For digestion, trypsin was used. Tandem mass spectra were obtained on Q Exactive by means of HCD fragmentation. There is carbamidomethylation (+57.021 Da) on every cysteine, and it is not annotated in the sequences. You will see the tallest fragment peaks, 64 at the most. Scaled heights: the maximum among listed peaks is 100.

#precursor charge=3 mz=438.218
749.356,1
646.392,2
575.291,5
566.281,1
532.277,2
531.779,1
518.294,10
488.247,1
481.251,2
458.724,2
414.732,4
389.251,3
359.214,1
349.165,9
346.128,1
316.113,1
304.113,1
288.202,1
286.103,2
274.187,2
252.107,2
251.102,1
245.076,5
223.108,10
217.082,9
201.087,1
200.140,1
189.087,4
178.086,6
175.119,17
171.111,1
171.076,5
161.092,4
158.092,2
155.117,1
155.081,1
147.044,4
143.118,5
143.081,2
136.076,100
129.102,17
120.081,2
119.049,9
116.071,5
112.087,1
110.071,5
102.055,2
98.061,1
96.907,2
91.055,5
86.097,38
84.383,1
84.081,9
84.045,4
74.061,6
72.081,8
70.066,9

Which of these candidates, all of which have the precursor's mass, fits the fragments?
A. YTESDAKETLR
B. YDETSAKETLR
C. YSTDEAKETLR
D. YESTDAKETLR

C, which is YSTDEAKETLR. Ion types: b and y; matched: 7 for A, 7 for B, 10 for C and 7 for D.

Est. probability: 99%
Peak annotations:
m/z 175.119: y(1)
m/z 288.202: y(2)
m/z 389.251: y(3)
m/z 518.294: y(4)
m/z 646.392: y(5)
m/z 359.214: y(6)^2
m/z 481.251: y(8)^2
m/z 531.779: y(9)^2
m/z 575.291: y(10)^2
m/z 251.102: b(2)
m/z 158.092: y(1)-NH3
m/z 414.732: y(7)-H2O^2
m/z 566.281: y(10)-H2O^2
m/z 223.108: a(2)
m/z 161.092: internal ST-CO
m/z 171.076: internal ST-H2O
m/z 189.087: internal ST
m/z 200.140: internal AK
m/z 201.087: internal EA
m/z 217.082: internal TD
m/z 245.076: internal DE
m/z 286.103: internal STD-H2O
m/z 304.113: internal STD
m/z 316.113: internal DEA
m/z 74.061: Imm-T
m/z 84.045: Imm-E-H2O
m/z 84.081: Imm-K-NH3
m/z 86.097: Imm-L/I
m/z 102.055: Imm-E
m/z 112.087: Imm-R-NH3
m/z 136.076: Imm-Y